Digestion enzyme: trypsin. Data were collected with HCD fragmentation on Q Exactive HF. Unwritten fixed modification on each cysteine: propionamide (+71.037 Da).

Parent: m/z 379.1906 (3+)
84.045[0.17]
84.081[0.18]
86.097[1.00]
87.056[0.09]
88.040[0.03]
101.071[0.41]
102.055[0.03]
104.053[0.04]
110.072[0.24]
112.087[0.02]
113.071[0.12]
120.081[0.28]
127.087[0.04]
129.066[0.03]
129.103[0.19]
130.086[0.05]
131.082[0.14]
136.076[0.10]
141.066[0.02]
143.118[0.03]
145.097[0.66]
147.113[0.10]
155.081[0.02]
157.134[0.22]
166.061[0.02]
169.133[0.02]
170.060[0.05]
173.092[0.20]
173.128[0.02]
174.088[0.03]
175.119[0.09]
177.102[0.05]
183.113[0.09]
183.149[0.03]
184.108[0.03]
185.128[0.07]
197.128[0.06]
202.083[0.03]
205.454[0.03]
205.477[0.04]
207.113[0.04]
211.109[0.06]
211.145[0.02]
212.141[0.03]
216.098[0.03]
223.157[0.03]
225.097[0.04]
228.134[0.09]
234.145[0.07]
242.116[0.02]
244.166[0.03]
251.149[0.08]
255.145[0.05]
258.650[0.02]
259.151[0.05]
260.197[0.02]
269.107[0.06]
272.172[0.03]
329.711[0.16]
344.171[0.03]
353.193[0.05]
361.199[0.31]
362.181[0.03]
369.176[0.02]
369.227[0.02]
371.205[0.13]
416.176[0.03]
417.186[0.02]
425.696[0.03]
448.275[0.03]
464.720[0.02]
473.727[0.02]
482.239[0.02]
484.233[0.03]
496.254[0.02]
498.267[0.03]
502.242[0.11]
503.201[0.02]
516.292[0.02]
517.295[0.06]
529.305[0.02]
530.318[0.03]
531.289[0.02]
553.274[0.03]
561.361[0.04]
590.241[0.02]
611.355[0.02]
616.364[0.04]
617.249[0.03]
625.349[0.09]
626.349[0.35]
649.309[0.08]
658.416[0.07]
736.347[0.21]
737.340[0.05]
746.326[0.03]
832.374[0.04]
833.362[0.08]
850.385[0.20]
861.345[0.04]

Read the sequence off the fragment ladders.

Precursor (3+) at m/z 379.1906: neutral mass 1134.550 Da.

y series (read from the C-terminus; start 19.018, water plus a proton):
y1 147.113: +128.095 = K
y2 234.145: +87.032 = S
y3 371.205: +137.060 = H
y4 502.242: +131.037 = M
y5 649.309: +147.067 = F
y6 736.347: +87.038 = S
y7 850.385: +114.038 = N
From the last y ion up to MH+: 285.17 = an unresolved gap

That gives (285.17 Da)NSFMHSK; these steps do not settle the rest.

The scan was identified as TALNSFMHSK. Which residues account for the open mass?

285.17 = TAL (calculated 285.169)
Peptide mass: 1134.549 Da (calculated).

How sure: 99%
Fragment assignments:
| m/z | ion |
|---|---|
| 86.097 | immonium L/I |
| 145.097 | a2 |
| 120.081 | immonium F |
| 110.072 | immonium H |
| 157.134 | internal-AL-CO |
| 736.347 | y6 |
| 173.092 | b2 |
| 850.385 | y7 |
| 129.103 | y1-H2O |
| 84.081 | immonium K-NH3 |
| 371.205 | y3 |
| 502.242 | y4 |
| 147.113 | y1 |
| 87.056 | immonium N |
| 228.134 | internal-LN |
| 833.362 | y7-NH3 |
| 649.309 | y5 |
| 234.145 | y2 |
| 185.128 | internal-AL |
| 269.107 | internal-MH |
| 177.102 | y3-H2O 2+ |
| 353.193 | y3-H2O |
| 130.086 | y1-NH3 |
| 225.097 | internal-HS |
| 104.053 | immonium M |
| 832.374 | y7-H2O |
| 425.696 | y7 2+ |
| 202.083 | internal-NS |
| 416.176 | internal-FMH |
| 484.233 | y4-H2O |
| 174.088 | internal-NS-CO |
| 417.186 | y7-NH3 2+ |
| 473.727 | y8-NH3 2+ |
| 482.239 | y8 2+ |
| 155.081 | b2-H2O |